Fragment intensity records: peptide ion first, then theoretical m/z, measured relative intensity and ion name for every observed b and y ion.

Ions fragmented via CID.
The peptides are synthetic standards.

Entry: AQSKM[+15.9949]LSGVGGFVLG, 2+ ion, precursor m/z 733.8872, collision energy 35
#1 287.135	2 = b3
#2 288.192	3 = y3
#3 410.205	1 = b8++
#4 415.230	2 = b4
#5 435.260	2 = y4
#6 459.739	1 = b9++
#7 488.250	2 = b10++
#8 492.282	1 = y5
#9 516.761	3 = b11++
#10 549.303	23 = y6
#11 562.265	10 = b5
#12 590.295	28 = b12++
#13 634.339	4 = y13++
#14 639.829	60 = b13++
#15 648.372	11 = y7
#16 675.349	19 = b6
#17 696.371	100 = b14++
#18 698.369	5 = y14++
#19 705.393	21 = y8
#20 762.381	12 = b7
#21 792.425	12 = y9
#22 819.403	6 = b8
#23 905.509	5 = y10
#24 918.471	78 = b9
#25 975.493	7 = b10
#26 1032.514	5 = b11
#27 1052.544	4 = y11
#28 1179.583	13 = b12
#29 1180.639	10 = y12
#30 1278.651	7 = b13

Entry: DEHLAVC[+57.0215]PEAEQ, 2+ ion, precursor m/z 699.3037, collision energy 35
#1 245.077	2 = b2
#2 276.119	6 = y2
#3 347.156	6 = y3
#4 382.136	3 = b3
#5 476.199	1 = y4
#6 495.220	13 = b4
#7 526.229	4 = b9++
#8 561.748	11 = b10++
#9 566.257	20 = b5
#10 573.251	85 = y5
#11 577.269	7 = y10++
#12 626.269	55 = b11++
#13 641.790	19 = y11++
#14 665.325	100 = b6
#15 733.282	90 = y6
#16 825.356	92 = b7
#17 832.351	13 = y7
#18 903.388	4 = y8
#19 922.409	3 = b8
#20 1016.472	2 = y9
#21 1051.451	21 = b9
#22 1122.488	41 = b10
#23 1153.531	6 = y10
#24 1251.531	68 = b11

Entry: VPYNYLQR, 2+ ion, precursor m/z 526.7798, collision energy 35
#1 175.119	1 = y1
#2 197.128	2 = b2
#3 303.178	2 = y2
#4 360.192	1 = b3
#5 416.262	4 = y3
#6 428.719	5 = y6++
#7 474.235	1 = b4
#8 477.246	100 = y7++
#9 579.325	6 = y4
#10 693.368	10 = y5
#11 856.431	17 = y6
#12 878.441	1 = b7
#13 953.484	5 = y7

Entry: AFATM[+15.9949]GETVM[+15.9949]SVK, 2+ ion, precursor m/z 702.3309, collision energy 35
#1 219.113	7 = b2
#2 246.181	1 = y2
#3 290.150	7 = b3
#4 333.213	17 = y3
#5 391.198	11 = b4
#6 480.249	39 = y4
#7 507.236	11 = y9++
#8 538.233	19 = b5
#9 557.760	73 = y10++
#10 579.317	16 = y5
#11 593.278	90 = y11++
#12 595.254	6 = b6
#13 666.812	12 = y12++
#14 680.365	43 = y6
#15 724.297	10 = b7
#16 809.407	14 = y7
#17 825.345	7 = b8
#18 866.429	100 = y8
#19 924.413	12 = b9
#20 1013.464	46 = y9
#21 1071.448	15 = b10
#22 1114.512	31 = y10
#23 1158.481	3 = b11
#24 1185.549	18 = y11
#25 1257.549	17 = b12

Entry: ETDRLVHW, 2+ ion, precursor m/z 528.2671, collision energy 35
#1 205.097	16 = y1
#2 342.156	37 = y2
#3 355.708	9 = y5++
#4 413.222	8 = y6++
#5 426.222	100 = b7++
#6 441.224	5 = y3
#7 463.746	13 = y7++
#8 502.226	3 = b4
#9 554.309	3 = y4
#10 615.310	6 = b5
#11 710.410	4 = y5
#12 714.378	67 = b6
#13 825.437	2 = y6
#14 851.437	34 = b7
#15 926.484	1 = y7

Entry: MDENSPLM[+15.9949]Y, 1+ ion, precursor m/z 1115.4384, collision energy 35
#1 329.117	6 = y2
#2 376.117	1 = b3
#3 442.201	2 = y3
#4 539.253	100 = y4
#5 577.192	2 = b5
#6 626.285	23 = y5
#7 740.328	12 = y6
#8 787.329	10 = b7
#9 869.371	5 = y7
#10 934.365	44 = b8

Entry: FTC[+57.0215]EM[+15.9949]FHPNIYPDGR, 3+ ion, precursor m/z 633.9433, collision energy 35
#1 232.140	10 = y2
#2 249.123	5 = b2
#3 417.709	2 = y7++
#4 444.220	4 = y4
#5 466.235	10 = y8++
#6 534.765	4 = y9++
#7 538.197	2 = b4
#8 590.731	2 = b9++
#9 607.283	5 = y5
#10 608.299	7 = y10++
#11 647.273	2 = b10++
#12 681.817	8 = y11++
#13 685.232	2 = b5
#14 720.367	5 = y6
#15 728.805	6 = b11++
#16 746.338	19 = y12++
#17 826.353	100 = y13++
#18 832.300	2 = b6
#19 834.845	14 = b13++
#20 876.877	11 = y14++
#21 931.463	3 = y8
#22 969.359	3 = b7

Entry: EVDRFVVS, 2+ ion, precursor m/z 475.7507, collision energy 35
#1 205.118	29 = y2
#2 229.118	3 = b2
#3 304.187	1 = y3
#4 344.145	1 = b3
#5 361.695	1 = y6++
#6 373.695	10 = b6++
#7 411.229	1 = y7++
#8 423.229	100 = b7++
#9 451.255	10 = y4
#10 500.246	10 = b4
#11 607.356	1 = y5
#12 647.315	2 = b5
#13 722.383	7 = y6
#14 746.383	41 = b6
#15 845.452	19 = b7

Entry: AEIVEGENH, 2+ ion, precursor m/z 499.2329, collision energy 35
#1 201.087	47 = b2
#2 270.120	5 = y2
#3 314.171	56 = b3
#4 342.651	4 = y6++
#5 399.162	56 = y3
#6 413.239	43 = b4
#7 456.184	80 = y4
#8 463.714	6 = y8++
#9 542.282	38 = b5
#10 585.226	96 = y5
#11 599.304	4 = b6
#12 684.295	100 = y6
#13 728.346	4 = b7
#14 797.379	74 = y7

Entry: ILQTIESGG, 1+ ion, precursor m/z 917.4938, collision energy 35
#1 349.135	4 = y4
#2 355.234	17 = b3
#3 456.282	29 = b4
#4 462.219	6 = y5
#5 563.267	22 = y6
#6 569.366	95 = b5
#7 691.326	36 = y7
#8 698.408	100 = b6
#9 785.440	92 = b7
#10 804.410	5 = y8
#11 842.462	95 = b8

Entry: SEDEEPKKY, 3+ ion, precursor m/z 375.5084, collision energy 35
#1 217.082	13 = b2
#2 268.166	9 = y4++
#3 332.109	3 = b3
#4 332.687	2 = y5++
#5 397.208	6 = y6++
#6 454.722	100 = y7++
#7 519.243	10 = y8++
#8 535.324	1 = y4

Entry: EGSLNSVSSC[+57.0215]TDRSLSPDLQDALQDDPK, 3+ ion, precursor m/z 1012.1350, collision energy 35
#1 359.193	3 = y3
#2 474.219	3 = y4
#3 501.230	3 = b5
#4 515.246	1 = y9++
#5 571.788	1 = y10++
#6 588.262	2 = b6
#7 602.278	8 = y5
#8 629.302	2 = y11++
#9 677.828	58 = y12++
#10 687.331	5 = b7
#11 697.304	2 = b13++
#12 715.362	11 = y6
#13 721.344	35 = y13++
#14 740.820	5 = b14++
#15 774.363	8 = b8
#16 786.399	22 = y7
#17 797.362	10 = b15++
#18 821.402	5 = y15++
#19 840.878	16 = b16++
#20 889.405	10 = b17++
#21 899.453	14 = y16++
#22 901.426	24 = y8
#23 946.918	15 = b18++
#24 956.966	4 = y17++
#25 1003.460	2 = b19++
#26 1029.485	13 = y9
#27 1067.490	8 = b20++
#28 1087.505	14 = y19++
#29 1125.003	8 = b21++
#30 1131.021	22 = y20++
#31 1142.569	15 = y10
#32 1160.521	7 = b22++
#33 1174.537	100 = y21++
#34 1217.064	11 = b23++
#35 1224.071	28 = y22++
#36 1237.500	4 = b12
#37 1257.596	7 = y11
#38 1267.587	41 = y23++
#39 1281.093	5 = b24++
#40 1324.609	30 = y24++
#41 1338.606	6 = b25++
#42 1354.649	74 = y12
#43 1381.151	3 = y25++
#44 1393.601	3 = b13
#45 1396.120	51 = b26++
#46 1424.667	2 = y26++
#47 1441.681	39 = y13
#48 1444.646	15 = b27++
#49 1480.633	3 = b14
#50 1554.765	3 = y14
#51 1593.717	13 = b15
#52 1641.797	2 = y15
#53 1680.749	14 = b16

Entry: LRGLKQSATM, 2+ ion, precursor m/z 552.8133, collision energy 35
#1 251.106	49 = y2
#2 270.192	23 = b2
#3 284.700	7 = b5++
#4 322.143	7 = y3
#5 327.214	9 = b3
#6 348.729	21 = b6++
#7 392.245	21 = b7++
#8 409.175	9 = y4
#9 418.221	5 = y8++
#10 427.764	60 = b8++
#11 440.298	79 = b4
#12 478.288	86 = b9++
#13 496.271	19 = y9++
#14 537.234	23 = y5
#15 568.393	88 = b5
#16 665.329	21 = y6
#17 696.452	81 = b6
#18 783.484	23 = b7
#19 835.434	23 = y8
#20 854.521	100 = b8
#21 955.568	7 = b9